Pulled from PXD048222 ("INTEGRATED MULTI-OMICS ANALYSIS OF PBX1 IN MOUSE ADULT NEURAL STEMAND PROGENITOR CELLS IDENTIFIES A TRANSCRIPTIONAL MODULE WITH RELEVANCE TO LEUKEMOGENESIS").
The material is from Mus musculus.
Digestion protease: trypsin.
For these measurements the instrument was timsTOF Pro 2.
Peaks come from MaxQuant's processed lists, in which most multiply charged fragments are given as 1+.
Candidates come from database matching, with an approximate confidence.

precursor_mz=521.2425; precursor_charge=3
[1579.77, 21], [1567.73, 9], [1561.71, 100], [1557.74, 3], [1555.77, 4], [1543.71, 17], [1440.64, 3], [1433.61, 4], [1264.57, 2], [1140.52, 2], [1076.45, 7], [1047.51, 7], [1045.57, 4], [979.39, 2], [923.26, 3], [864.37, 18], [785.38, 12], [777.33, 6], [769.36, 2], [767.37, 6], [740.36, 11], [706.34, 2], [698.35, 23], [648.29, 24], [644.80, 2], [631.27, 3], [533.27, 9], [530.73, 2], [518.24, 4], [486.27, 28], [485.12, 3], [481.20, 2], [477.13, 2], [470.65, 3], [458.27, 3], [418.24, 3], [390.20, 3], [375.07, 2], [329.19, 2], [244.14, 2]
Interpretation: SRLEPDSEDDDRK 0.99
Bonds covered: 8 of 12 | Taxon: Mus musculus | Observed mass: 1560.706 Da
Identified fragments:
- y3, 418.24
- y4, 533.27
- y5, 648.29
- y6, 777.33
- y7, 864.37
- y8, 979.39
- y9, 1076.45
- b2, 244.14
- b4, 486.27
- b6, 698.35
- b7, 785.38
- y8-18^2, 481.20
- b7-18, 767.37
- a4, 458.27
- precursor, 1561.71